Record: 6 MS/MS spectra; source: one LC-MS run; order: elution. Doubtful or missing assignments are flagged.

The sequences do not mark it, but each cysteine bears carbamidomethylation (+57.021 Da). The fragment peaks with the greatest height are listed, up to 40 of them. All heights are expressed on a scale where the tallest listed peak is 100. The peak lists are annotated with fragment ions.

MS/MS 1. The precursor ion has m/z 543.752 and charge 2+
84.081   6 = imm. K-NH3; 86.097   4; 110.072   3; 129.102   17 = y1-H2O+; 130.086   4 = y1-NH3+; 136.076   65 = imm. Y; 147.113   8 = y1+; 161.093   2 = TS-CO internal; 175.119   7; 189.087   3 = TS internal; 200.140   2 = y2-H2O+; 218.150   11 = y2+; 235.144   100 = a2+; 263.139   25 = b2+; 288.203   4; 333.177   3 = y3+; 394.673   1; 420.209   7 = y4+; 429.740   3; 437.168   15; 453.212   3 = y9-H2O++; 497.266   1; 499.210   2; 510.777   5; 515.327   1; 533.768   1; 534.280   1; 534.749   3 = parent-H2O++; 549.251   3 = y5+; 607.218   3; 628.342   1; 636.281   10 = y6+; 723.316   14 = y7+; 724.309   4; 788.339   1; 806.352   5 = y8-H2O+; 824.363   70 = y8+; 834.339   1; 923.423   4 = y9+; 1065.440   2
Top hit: YVTSSESDAK
Conf.: 0.99
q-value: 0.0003
Residues the ladder does not order: none

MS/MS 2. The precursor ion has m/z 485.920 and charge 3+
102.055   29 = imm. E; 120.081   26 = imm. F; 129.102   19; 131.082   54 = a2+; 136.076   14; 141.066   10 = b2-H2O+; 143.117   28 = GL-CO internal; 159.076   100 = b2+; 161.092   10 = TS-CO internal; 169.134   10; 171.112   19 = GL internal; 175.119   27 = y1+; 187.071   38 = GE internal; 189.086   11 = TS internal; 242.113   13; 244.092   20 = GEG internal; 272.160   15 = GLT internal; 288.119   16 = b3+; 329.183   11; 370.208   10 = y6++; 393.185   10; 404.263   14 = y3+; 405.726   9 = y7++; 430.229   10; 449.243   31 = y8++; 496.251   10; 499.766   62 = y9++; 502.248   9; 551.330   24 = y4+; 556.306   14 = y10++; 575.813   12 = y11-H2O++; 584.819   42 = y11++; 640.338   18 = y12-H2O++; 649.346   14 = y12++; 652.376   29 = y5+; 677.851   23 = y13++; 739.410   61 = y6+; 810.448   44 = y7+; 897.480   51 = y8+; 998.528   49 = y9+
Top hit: TGEGLTSASTFTKR
Conf.: 0.99
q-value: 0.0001
Residues the ladder does not order: T12-K13

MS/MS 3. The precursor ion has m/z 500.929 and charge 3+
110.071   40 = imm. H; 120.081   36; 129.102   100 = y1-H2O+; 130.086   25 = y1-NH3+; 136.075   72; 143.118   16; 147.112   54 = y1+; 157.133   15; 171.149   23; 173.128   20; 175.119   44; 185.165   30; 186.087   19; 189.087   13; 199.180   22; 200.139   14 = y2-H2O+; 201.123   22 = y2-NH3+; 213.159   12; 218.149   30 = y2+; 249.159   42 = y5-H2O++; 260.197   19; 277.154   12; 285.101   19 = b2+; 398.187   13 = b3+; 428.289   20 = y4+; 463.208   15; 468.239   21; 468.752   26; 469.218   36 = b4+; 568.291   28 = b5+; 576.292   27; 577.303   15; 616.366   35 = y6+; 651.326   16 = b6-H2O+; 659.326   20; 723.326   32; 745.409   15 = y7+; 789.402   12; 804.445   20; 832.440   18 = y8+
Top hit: HM(ox)LAVTSETSPLAK
Conf.: 0.50
Not ruled out: HM(ox)IAVTSETSPLAK (prob. 0.50)
These differ only by I and L, which have the same mass.

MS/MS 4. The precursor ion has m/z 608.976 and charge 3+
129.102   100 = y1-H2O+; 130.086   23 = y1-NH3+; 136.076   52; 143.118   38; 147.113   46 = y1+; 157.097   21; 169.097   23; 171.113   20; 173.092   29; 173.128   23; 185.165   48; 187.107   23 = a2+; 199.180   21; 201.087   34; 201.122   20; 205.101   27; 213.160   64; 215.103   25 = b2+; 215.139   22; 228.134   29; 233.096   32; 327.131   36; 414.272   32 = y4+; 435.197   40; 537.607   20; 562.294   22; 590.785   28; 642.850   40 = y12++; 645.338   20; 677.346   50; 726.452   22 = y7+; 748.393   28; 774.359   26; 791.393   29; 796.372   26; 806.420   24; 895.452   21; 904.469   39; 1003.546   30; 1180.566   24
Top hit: VDPNDPAFENPSKPIGK
Conf.: 0.90
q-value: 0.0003
Residues the ladder does not order: V1-D2, P3-D5, P6-N10, P11-K13, P14-G16

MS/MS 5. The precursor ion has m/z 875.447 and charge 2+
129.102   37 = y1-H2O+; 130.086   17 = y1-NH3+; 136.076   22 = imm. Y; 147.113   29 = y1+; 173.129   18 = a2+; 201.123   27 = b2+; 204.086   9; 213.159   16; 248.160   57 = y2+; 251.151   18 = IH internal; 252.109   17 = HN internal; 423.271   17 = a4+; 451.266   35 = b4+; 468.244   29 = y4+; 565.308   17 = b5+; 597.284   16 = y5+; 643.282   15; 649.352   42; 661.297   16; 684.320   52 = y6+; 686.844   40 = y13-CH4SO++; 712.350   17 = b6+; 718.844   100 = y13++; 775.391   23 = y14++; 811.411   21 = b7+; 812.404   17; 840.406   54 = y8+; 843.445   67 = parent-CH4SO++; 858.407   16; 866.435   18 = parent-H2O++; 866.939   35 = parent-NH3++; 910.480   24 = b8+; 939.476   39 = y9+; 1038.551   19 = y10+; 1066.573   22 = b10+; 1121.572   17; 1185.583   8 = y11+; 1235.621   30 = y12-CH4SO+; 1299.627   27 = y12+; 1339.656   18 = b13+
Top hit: SLIHNM(ox)VVGVSEGYTK
Conf.: 0.99
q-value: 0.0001
Residues the ladder does not order: S1-L2, G9-V10

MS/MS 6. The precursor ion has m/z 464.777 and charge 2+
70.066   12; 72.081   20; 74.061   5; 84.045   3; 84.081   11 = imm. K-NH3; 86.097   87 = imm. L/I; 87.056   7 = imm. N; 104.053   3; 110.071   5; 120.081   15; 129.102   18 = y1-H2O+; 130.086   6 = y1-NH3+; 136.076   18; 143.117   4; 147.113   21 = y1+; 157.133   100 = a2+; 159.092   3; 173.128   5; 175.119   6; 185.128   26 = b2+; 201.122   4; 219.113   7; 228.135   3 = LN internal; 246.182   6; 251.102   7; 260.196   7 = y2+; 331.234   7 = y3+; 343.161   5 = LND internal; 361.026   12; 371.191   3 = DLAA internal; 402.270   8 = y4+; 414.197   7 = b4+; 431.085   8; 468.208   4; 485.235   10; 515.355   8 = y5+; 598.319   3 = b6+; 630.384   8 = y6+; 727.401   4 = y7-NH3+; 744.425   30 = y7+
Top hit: ALNDLAAIK
Conf.: 0.99
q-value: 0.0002
Residues the ladder does not order: A1-L2

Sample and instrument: The enzyme used for digestion was trypsin.